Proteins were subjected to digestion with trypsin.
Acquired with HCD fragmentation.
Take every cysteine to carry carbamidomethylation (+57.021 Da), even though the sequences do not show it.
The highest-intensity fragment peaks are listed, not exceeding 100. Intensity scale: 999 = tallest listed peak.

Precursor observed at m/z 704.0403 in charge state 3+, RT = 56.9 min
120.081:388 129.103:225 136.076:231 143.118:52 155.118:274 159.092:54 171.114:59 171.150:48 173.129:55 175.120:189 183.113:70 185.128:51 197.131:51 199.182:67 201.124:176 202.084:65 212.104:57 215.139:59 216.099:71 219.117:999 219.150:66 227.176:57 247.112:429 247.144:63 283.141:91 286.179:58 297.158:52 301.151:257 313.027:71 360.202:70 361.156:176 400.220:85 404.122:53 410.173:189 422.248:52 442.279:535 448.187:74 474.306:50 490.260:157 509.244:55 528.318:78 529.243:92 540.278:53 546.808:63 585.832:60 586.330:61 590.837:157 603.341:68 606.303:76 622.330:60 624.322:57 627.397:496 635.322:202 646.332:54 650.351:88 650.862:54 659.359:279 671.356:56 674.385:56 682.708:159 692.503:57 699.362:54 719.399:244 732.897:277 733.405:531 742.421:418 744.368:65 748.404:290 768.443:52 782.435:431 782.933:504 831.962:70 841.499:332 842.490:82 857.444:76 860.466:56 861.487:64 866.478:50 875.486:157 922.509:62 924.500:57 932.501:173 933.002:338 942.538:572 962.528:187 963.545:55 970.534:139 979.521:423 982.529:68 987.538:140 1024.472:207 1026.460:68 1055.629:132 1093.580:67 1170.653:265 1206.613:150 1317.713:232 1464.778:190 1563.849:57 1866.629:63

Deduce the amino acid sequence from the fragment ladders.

Precursor at m/z 704.0403 and 3+, hence neutral mass 2109.099 Da.

Series: y; read from: C-terminus; start: water plus a proton (19.018):
y1 175.120: +156.102 = R
y? 442.279: +267.159 = an open gap
y? 627.397: +185.118 = possibly G + K
y? 742.421: +115.024 = D
y? 841.499: +99.078 = V
y? 942.538: +101.039 = T
y? 1055.629: +113.091 = L/I
y? 1170.653: +115.024 = D
y? 1317.713: +147.060 = F
y? 1464.778: +147.065 = F
y? 1563.849: +99.071 = V
Spacing between the final y ion and MH+: 546.26 = an open gap

With a proton (1.007) as the starting point, the b ladder from the N-terminus reads:
b2 247.112: +246.105 = possibly M(+15.99) + V
b3 361.156: +114.044 = N
b4 448.187: +87.031 = S
b6 646.332: +198.145 = a gap consistent with V + V

Between the cleavages of b 448.187 and y 1563.849, by the precursor mass: 99.08 = V

Reading, N- to C-terminus: <246.105>NSVVFFDLTVD<185.118><267.159>R (unresolved stretches are given as masses). Read L as L or I.

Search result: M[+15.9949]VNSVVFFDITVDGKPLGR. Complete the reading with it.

The gap of 246.105 is M[+15.9949]V, calculated 246.104.
The gap of 185.118 is GK, calculated 185.116.
The gap of 267.159 is PLG, calculated 267.158.
The peptide's calculated mass is 2109.093 Da.

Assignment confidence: 0.99
Labelled peaks:
* 120.081 = imm(F)
* 143.118 = LG-28 internal
* 171.114 = LG internal
* 173.129 = TV-28 internal
* 175.120 = y1
* 183.113 = b2-64
* 197.131 = IT-18 internal
* 201.124 = TV internal
* 202.084 = NS internal
* 215.139 = IT internal
* 219.117 = a2
* 219.150 = VF-28 internal
* 247.112 = b2
* 247.144 = VF internal
* 283.141 = VNS-18 internal
* 286.179 = SVV internal
* 297.158 = b3-64
* 301.151 = VNS internal
* 361.156 = b3
* 400.220 = VNSV internal
* 410.173 = FFD internal
* 442.279 = y4
* 448.187 = b4
* 509.244 = VFFD internal
* 528.318 = y10(2+)
* 529.243 = b5-18
* 585.832 = y11(2+)
* 586.330 = y11(2+) isotope
* 627.397 = y6
* 646.332 = b6
* 650.351 = y12-18(2+)
* 659.359 = y12(2+)
* 682.708 = precursor-64(3+)
* 732.897 = y13(2+)
* 742.421 = y7
* 782.435 = y14(2+)
* 782.933 = y14(2+) isotope
* 831.962 = y15(2+)
* 841.499 = y8
* 866.478 = y16-18(2+)
* 875.486 = y16(2+)
* 932.501 = y17(2+)
* 933.002 = y17(2+) isotope
* 942.538 = y9
* 1055.629 = y10
* 1170.653 = y11
* 1317.713 = y12
* 1464.778 = y13
* 1563.849 = y14